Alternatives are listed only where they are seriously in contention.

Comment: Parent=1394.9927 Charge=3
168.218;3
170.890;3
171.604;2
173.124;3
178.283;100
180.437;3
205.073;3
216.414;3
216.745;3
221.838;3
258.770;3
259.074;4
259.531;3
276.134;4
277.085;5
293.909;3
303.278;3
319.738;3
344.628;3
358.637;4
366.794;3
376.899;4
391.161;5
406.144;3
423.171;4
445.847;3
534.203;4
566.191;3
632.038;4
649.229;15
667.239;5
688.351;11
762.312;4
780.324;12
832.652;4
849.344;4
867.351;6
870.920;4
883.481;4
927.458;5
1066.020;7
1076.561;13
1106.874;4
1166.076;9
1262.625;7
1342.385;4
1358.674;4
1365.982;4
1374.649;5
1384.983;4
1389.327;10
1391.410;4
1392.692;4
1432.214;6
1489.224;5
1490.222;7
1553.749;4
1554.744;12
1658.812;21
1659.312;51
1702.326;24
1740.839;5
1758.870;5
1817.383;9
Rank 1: EM[Oxidation]FQDISPIEDFTGNLSLEFIDYSLGEPKYPVEESK [probable, 90%]
Modifications: oxidation on M2; Formula: C189H280N40O65S; Calculated mass: 4181.9555 Da; Precursor mass error: +0.2 ppm; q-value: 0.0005; Organism: Bacillus subtilis
Peak annotations:
168.218;3 <?>
170.890;3 <?>
171.604;2 <?>
173.124;3 <?>
178.283;100 <?>
180.437;3 <?>
205.073;3 <?>
216.414;3 <?>
216.745;3 <?>
221.838;3 <?>
258.770;3 <?>
259.074;4 <b2-H2O>
259.531;3 <?>
276.134;4 <?>
277.085;5 <b2>
293.909;3 <?>
303.278;3 <?>
319.738;3 <?>
344.628;3 <?>
358.637;4 <?>
366.794;3 <?>
376.899;4 <?>
391.161;5 <internal FQD>
406.144;3 <b3-H2O>
423.171;4 <internal M[Oxidation]FQ>
445.847;3 <?>
534.203;4 <b4-H2O>
566.191;3 <?>
632.038;4 <?>
649.229;15 <b5-H2O>
667.239;5 <b5>
688.351;11 <y6>
762.312;4 <b6-H2O>
780.324;12 <b6>
832.652;4 <?>
849.344;4 <b7-H2O>
867.351;6 <b7>
870.920;4 <y15++>
883.481;4 <?>
927.458;5 <y16++>
1066.020;7 <?>
1076.561;13 <y9>
1106.874;4 <?>
1166.076;9 <?>
1262.625;7 <y11>
1342.385;4 <?>
1358.674;4 <y12-NH3>
1365.982;4 <?>
1374.649;5 <?>
1384.983;4 <?>
1389.327;10 <precursor-NH3+++>
1391.410;4 <?>
1392.692;4 <?>
1432.214;6 <?>
1489.224;5 <y26++>
1490.222;7 <?>
1553.749;4 <y27++>
1554.744;12 <?>
1658.812;21 <y29++>
1659.312;51 <y29++ iso1>
1702.326;24 <y30++>
1740.839;5 <y15>
1758.870;5 <y31++>
1817.383;9 <?>

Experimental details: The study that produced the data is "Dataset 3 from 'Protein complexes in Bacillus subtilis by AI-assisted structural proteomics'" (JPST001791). organism=Bacillus subtilis subsp. subtilis str. 168. Sample conditions: strain: 168; material: cells, soluble proteome; treatment: in-cell crosslinking with DSSO; extract: crosslinked peptides enriched by cation exchange and size exclusion chromatography. Enzymatic digestion was performed using trypsin. Run on Orbitrap Fusion Lumos.